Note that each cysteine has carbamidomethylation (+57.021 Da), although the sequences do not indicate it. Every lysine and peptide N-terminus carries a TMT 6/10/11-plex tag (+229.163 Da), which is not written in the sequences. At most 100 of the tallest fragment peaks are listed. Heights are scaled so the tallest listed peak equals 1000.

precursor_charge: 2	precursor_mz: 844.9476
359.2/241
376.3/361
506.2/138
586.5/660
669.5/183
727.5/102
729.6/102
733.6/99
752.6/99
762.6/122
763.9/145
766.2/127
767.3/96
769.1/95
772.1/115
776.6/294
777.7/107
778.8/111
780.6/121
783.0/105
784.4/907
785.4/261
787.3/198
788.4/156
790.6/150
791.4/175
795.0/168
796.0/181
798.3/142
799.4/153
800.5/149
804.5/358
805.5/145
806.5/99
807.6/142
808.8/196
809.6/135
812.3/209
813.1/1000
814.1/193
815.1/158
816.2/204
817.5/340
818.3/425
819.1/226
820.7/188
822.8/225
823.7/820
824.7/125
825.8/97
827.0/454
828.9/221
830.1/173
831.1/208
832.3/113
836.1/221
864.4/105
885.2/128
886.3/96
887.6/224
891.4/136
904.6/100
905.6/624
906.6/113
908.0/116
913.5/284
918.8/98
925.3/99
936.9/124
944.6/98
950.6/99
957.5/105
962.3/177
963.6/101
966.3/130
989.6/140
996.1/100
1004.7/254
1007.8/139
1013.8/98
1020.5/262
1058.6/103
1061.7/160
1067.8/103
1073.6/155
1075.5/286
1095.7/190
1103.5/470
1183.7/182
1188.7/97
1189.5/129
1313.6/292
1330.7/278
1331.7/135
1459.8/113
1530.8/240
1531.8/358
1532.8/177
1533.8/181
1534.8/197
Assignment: EFYDEW[+3.9949]PIK
Certainty: probable, 90%
PTMs: oxidation to kynurenine on W6; Share of listed intensity explained: 30%; Source protein: Cone cGMP-specific 3',5'-cyclic phosphodiesterase subunit alpha' (Pde6c, Q91ZQ1); Position in protein: 289-297; Organism: Mus musculus; Order taken from the database: P7-I8
Ion assignments:
m/z 784.4: b4
m/z 586.5: y3
m/z 905.6: y5
m/z 1103.5: b6
m/z 376.3: y1
m/z 776.6: y4
m/z 1313.6: b8
m/z 913.5: b5
m/z 1330.7: y8
m/z 1020.5: y6
m/z 785.4: b4+i
m/z 359.2: b1
m/z 887.6: y5-H2O
m/z 836.1: precursor-H2O^2
m/z 669.5: b3
m/z 1183.7: y7
m/z 506.2: b2
m/z 1331.7: y8+i
m/z 906.6: y5+i
m/z 777.7: y4+i

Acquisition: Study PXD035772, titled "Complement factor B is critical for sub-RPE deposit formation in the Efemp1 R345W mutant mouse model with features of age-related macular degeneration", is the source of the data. Species: Mus musculus. The digesting enzyme was trypsin. Mass spectrometer Orbitrap Fusion Lumos, fragmentation CID. Fragments were measured at unit resolution, so match them within 0.5 m/z.